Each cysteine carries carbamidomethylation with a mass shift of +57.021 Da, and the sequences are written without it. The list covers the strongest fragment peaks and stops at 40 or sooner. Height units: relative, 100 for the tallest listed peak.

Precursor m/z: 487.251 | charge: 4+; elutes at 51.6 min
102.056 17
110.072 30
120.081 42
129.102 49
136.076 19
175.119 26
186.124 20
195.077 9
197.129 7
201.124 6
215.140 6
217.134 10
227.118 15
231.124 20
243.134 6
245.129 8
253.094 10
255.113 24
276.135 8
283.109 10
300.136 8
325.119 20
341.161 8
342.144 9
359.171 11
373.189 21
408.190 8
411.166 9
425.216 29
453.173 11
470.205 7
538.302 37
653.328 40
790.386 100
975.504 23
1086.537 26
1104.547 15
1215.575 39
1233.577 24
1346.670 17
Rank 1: NPFQILEEGKHDISYR (confidence 99%)
Mods: none
Molecular formula: C87H132N24O27
Theoretical neutral mass: 1944.9694 Da
Bond coverage: 9 of 15
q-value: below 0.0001
Residues the ladder does not order: N1-F3, Q4-I5, L6-E7, G9-K10, S14-Y15
Peak annotations: 102.056 immonium E | 110.072 immonium H | 120.081 immonium F | 136.076 immonium Y | 175.119 y1 | 186.124 int. GK | 195.077 b2-NH3 | 201.124 int. IS | 215.140 int. LE-CO | 217.134 int. PF-CO | 243.134 int. LE | 245.129 int. PF | 253.094 int. HD | 276.135 int. FQ | 341.161 b3-H2O | 342.144 b3-NH3 | 359.171 b3 | 373.189 int. PFQ | 408.190 y3-NH3 | 425.216 y3 | 470.205 b4-NH3 | 538.302 y4 | 653.328 y5 | 790.386 y6 | 975.504 y8 | 1086.537 y9-H2O | 1104.547 y9 | 1215.575 y10-H2O | 1346.670 y11

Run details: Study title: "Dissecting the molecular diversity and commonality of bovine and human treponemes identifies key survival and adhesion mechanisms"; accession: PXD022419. Experimental condition: material: cell pellet. Cleaved with trypsin. Source instrument: Q Exactive.